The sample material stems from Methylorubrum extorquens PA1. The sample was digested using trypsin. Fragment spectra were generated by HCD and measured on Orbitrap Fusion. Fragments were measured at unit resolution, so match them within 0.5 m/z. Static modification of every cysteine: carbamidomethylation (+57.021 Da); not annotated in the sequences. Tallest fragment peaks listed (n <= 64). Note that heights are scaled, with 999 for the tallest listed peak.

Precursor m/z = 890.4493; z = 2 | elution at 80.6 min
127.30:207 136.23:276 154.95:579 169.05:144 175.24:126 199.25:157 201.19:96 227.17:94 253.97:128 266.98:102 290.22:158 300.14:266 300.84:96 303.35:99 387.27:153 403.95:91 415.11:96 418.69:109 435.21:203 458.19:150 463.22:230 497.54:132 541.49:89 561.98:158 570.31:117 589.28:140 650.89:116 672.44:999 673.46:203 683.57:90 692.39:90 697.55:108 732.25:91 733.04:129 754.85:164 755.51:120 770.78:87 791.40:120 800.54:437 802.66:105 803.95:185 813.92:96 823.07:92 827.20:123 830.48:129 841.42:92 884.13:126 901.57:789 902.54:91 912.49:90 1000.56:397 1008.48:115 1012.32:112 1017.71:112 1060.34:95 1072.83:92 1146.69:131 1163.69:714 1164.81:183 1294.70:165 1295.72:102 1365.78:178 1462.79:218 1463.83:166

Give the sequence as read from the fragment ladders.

The uncharged mass of the precursor at m/z 890.4493 (2+) is 1778.884 Da.

The y ions, taken from the C-terminus, build up from water plus a proton (19.018):
y1 175.24: +156.22 = R
y ion 672.44: +497.20 = a gap that this step does not resolve
y ion 800.54: +128.10 = K/Q
y ion 901.57: +101.03 = T
y ion 1000.56: +98.99 = V
y ion 1163.69: +163.13 = Y
y ion 1294.70: +131.01 = M
y ion 1365.78: +71.08 = A
y ion 1462.79: +97.01 = P
Subtract the last y ion from the whole peptide (MH+): 317.10 = a gap, perhaps M + W

The b series is read from the N-terminus and starts from a proton (1.007):
b2 154.95: +153.94 = a gap, perhaps G + P
b4 415.11: +260.16 = a gap, perhaps E + M, or F + L/I, or L/I + M(+15.99), or P + Y

b 154.95 plus y 1462.79 differs from the neutral mass plus two protons by 163.16 = Y

The steps fix <gap 153.94>YPAMYVT(K/Q)<gap 497.20>R, where a mass stands for residues that they leave open.

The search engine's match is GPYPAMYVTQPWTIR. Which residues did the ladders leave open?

GP weighs 154.074, for the gap of 153.94.
PWTI weighs 497.264, for the gap of 497.20.
Its calculated mass is 1778.881 Da, and the precursor gives 1778.884.

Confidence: 0.99
Peaks accounted for: 175.24 y1, 672.44 y5, 800.54 y6, 901.57 y7, 1000.56 y8, 1163.69 y9, 1294.70 y10, 1365.78 y11, 683.57 y11(2+), 1462.79 y12, 154.95 b2, 415.11 b4, 1146.69 y9-17, 300.14 b3-18, 290.22 a3, 387.27 a4, 589.28 a6, 136.23 immonium Y, 673.46 y5 isotope, 902.54 y7 isotope, 1164.81 y9 isotope, 1295.72 y10 isotope, 1463.83 y12 isotope